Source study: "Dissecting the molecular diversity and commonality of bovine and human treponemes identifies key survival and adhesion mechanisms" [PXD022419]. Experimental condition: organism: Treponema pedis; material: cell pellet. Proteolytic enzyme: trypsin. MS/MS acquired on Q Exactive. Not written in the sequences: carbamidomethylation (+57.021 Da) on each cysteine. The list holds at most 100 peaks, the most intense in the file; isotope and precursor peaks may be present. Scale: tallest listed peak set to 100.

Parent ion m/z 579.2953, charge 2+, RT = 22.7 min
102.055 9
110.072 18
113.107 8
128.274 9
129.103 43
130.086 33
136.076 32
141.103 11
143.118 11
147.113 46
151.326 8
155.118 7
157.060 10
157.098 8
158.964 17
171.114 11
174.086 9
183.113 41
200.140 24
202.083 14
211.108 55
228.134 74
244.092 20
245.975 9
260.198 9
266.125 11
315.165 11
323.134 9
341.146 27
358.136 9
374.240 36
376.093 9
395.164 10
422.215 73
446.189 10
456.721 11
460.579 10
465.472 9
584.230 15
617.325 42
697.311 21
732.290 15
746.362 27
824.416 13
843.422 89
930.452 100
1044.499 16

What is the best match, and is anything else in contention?
INSPENENLK (confidence 99%)

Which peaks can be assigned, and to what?
y1: 147.113
y2: 260.198
y3: 374.240
y5: 617.325
y6: 746.362
y7: 843.422
y7(2+): 422.215
y8: 930.452
y9: 1044.499
b2: 228.134
b3: 315.165
y1-H2O: 129.103
y1-NH3: 130.086
y8-H2O(2+): 456.721
b2-NH3: 211.108
a2: 200.140
internal NS-CO: 174.086
internal NS: 202.083
internal EN: 244.092
internal PEN-H2O: 323.134
internal PEN: 341.146
internal NEN: 358.136
internal PENEN: 584.230
internal PENENL: 697.311
immonium E: 102.055

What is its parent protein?
Permease (TPE_0579, S5ZSL6, Treponema pedis), residues 112 to 121.

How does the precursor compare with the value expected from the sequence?
Error in ppm: +3.1 (calculated m/z 579.2935).